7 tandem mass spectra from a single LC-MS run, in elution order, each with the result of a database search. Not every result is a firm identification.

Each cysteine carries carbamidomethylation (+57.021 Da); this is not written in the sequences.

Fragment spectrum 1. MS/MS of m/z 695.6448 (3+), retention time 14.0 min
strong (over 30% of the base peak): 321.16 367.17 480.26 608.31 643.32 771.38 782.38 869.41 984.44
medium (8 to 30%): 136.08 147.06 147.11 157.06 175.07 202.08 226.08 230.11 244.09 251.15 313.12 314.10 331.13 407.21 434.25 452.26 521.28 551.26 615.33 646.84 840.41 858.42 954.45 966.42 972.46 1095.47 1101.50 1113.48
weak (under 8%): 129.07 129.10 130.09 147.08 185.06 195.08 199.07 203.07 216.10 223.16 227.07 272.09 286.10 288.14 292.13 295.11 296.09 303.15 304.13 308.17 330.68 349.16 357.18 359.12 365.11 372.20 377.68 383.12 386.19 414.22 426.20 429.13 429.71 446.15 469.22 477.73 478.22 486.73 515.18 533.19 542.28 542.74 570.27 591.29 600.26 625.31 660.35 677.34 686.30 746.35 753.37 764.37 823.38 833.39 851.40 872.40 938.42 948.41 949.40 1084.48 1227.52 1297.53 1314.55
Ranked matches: unidentified
Precursor neutral mass: 2083.913 Da

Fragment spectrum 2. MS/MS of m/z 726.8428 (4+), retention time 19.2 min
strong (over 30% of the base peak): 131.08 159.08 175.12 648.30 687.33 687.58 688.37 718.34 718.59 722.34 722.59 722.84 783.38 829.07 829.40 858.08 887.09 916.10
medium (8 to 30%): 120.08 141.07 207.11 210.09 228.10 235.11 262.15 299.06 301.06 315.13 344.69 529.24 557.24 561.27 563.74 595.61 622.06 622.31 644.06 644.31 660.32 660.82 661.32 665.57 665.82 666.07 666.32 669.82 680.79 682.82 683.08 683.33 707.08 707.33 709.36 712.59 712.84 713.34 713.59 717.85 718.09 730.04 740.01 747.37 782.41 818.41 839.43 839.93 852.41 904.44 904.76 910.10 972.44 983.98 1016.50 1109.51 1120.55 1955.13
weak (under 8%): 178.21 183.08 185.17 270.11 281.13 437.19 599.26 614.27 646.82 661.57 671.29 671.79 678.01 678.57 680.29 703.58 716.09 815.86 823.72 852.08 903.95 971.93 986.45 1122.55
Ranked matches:
#1 GTSSSHCRPQENISSRWM[Oxidation]VPTSVER (confidence 0.98)
Molecular formula: C118H190N40O42S2 | Precursor error: +0.6 ppm | Protein: Histone-lysine N-methyltransferase SETD5 (SETD5, Q9C0A6) | Precursor neutral mass: 2903.342 Da
Identified fragments: 175.12 (y1); 688.37 (y6); 344.69 (y6 2+); 1120.55 (y9); 782.41 (y13 2+); 839.43 (y14 2+); 903.95 (y15 2+); 1016.50 (y17 2+); 678.01 (y17 3+); 730.04 (y18 3+); 783.38 (y19 3+); 829.07 (y20 3+); 858.08 (y21 3+); 887.09 (y22 3+); 665.57 (y22 4+); 916.10 (y23 3+); 687.33 (y23 4+); 712.59 (y24 4+); 159.08 (b2); 557.24 (b6); 437.19 (b8 2+); 614.27 (b11 2+); 671.29 (b12 2+); 595.61 (b16 3+); 141.07 (b2-H2O); 228.10 (b3-H2O); 315.13 (b4-H2O); 131.08 (a2); 529.24 (a6); 722.34 (precursor-H2O 4+); 722.59 (precursor-NH3 4+); 665.82 (y22 4+ 13C); 666.07 (y22 4+ 13C2); 666.32 (y22 4+ 13C3); 671.79 (b12 2+ 13C); 687.58 (y23 4+ 13C); 712.84 (y24 4+ 13C); 722.84 (precursor-NH3 4+ 13C); 829.40 (y20 3+ 13C); 839.93 (y14 2+ 13C)

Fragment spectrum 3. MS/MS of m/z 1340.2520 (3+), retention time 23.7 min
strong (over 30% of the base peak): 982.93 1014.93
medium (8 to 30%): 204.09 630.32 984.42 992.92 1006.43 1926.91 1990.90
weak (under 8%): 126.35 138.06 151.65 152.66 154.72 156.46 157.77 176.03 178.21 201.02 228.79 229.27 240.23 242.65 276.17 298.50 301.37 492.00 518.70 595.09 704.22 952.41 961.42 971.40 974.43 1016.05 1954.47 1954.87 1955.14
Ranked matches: unidentified
Precursor neutral mass: 4017.734 Da

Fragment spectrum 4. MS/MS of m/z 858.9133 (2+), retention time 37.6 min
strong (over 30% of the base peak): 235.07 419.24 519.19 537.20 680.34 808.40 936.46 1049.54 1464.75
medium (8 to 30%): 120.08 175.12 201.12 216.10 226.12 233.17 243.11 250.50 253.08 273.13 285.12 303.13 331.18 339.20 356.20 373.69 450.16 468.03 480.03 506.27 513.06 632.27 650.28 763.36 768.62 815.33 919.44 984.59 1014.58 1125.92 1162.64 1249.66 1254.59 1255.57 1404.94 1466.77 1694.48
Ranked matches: unknown
Precursor neutral mass: 1715.812 Da

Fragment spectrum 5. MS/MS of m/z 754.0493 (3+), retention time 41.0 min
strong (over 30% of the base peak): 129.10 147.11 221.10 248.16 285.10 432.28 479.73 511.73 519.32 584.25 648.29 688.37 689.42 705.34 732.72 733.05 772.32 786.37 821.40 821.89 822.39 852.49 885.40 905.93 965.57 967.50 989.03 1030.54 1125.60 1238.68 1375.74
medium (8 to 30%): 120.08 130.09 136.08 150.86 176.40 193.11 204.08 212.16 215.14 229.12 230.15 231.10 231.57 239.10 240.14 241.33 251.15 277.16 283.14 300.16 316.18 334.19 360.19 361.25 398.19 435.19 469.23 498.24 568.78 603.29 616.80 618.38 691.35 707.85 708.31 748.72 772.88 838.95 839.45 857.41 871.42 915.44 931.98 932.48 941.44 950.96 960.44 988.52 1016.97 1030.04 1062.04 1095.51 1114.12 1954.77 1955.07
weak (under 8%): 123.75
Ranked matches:
#1 HM[Oxidation]IADGMIHLCIYAVSAITK (confidence 0.99)
Molecular formula: C99H162N26O28S3 | Precursor error: +2.1 ppm | Protein: Histone-lysine N-methyltransferase SETD5 (SETD5, Q9C0A6) | Precursor neutral mass: 2259.126 Da
Identified fragments: 147.11 (y1); 248.16 (y2); 361.25 (y3); 432.28 (y4); 519.32 (y5); 618.38 (y6); 689.42 (y7); 852.49 (y8); 965.57 (y9); 1125.60 (y10); 1238.68 (y11); 1375.74 (y12); 688.37 (y12 2+); 838.95 (y15 2+); 931.98 (y17 2+); 988.52 (y18 2+); 1062.04 (y19 2+); 285.10 (b2); 398.19 (b3); 469.23 (b4); 584.25 (b5); 772.32 (b7); 885.40 (b8); 511.73 (b9 2+); 648.29 (b11 2+); 786.37 (b13 2+); 821.89 (b14 2+); 871.42 (b15 2+); 129.10 (y1-H2O); 130.09 (y1-NH3); 230.15 (y2-H2O); 1030.04 (y19-CH4SO 2+); 221.10 (b2-CH4SO); 334.19 (b3-CH4SO); 708.31 (b7-CH4SO); 821.40 (b8-CH4SO); 905.93 (b16-H2O 2+); 857.41 (a8); 732.72 (precursor-CH4SO 3+); 215.14 (IT internal); 251.15 (IH internal); 277.16 (IY internal); 300.16 (IAD internal); 136.08 (immonium Y); 822.39 (b14 2+ 13C); 839.45 (y15 2+ 13C); 932.48 (y17 2+ 13C); 989.03 (y18 2+ 13C); 1030.54 (y19-CH4SO 2+ 13C)

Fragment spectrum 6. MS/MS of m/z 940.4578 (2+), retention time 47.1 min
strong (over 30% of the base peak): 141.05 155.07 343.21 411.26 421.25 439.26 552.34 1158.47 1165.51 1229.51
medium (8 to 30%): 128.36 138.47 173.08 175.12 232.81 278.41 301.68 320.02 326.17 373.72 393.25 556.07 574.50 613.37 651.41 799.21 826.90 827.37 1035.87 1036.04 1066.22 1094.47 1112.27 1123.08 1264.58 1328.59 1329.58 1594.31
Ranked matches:
#1 [Gln->pyro-Glu]-QLTLLVASEDSSYM[Oxidation]PAR (confidence 0.99)
Molecular formula: C81H130N20O29S | Precursor error: -1.2 ppm | Precursor neutral mass: 1878.901 Da
Identified fragments: 175.12 (y1); 343.21 (y3); 827.37 (y7); 1158.47 (y10); 1229.51 (y11); 1328.59 (y12); 326.17 (b3); 439.26 (b4); 552.34 (b5); 651.41 (b6); 1094.47 (y10-CH4SO); 1165.51 (y11-CH4SO); 1264.58 (y12-CH4SO); 421.25 (b4-H2O); 411.26 (a4)

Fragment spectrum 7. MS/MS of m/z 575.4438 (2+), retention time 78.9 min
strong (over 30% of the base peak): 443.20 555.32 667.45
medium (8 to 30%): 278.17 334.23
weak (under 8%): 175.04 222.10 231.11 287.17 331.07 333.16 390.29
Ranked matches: no confident match
Precursor neutral mass: 1148.873 Da

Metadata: Species: Homo sapiens. The study asks how SETD5 drives stemness of colorectal cancer cells and whether it mediates OGT-catalyzed O-GlcNAcylation of RNA polymerase II. For mass spectrometry, Flag-tagged SETD5 was expressed in HEK293T cells together with OGT under OGA inhibitor (Thiamet-G) treatment, immunoprecipitated, and gel-digested to map its O-GlcNAcylation sites. The sample: strain: HEK293T; material: cells, anti-FLAG immunoprecipitate (SETD5 gel band); genotype: Flag-SETD5 and OGT overexpression; treatment: Thiamet-G (OGA inhibitor); extract: anti-FLAG immunoprecipitation, in-gel tryptic digest. Proteins were cut into peptides with trypsin. For these measurements the instrument was Orbitrap Fusion Lumos and fragmentation was done by HCD.